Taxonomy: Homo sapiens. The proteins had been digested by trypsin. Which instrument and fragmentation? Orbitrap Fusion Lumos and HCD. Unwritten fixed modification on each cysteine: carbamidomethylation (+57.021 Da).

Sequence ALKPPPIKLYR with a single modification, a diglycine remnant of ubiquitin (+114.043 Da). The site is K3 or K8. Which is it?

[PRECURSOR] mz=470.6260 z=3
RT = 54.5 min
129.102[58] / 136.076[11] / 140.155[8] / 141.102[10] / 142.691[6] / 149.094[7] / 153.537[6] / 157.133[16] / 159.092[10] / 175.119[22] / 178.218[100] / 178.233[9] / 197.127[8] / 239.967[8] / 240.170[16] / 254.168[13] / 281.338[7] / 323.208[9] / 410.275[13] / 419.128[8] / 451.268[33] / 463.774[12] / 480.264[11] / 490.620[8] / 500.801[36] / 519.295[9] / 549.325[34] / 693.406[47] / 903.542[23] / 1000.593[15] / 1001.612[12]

It is K8, and not K3, that fits y7^2 at 500.801, y8^2 at 549.325 and y4 at 693.406. Site: K8. Peptide: ALKPPPIK(gg)LYR.

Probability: 0.99
Peak identities:
693.406 y4
500.801 y7^2
549.325 y8^2
451.268 y3
903.542 y6
175.119 y1
157.133 a2
1000.593 y7
410.275 b4
254.168 b5^2
136.076 imm Y
323.208 int. KPP
519.295 int. K(gg)LY
197.127 b4-17^2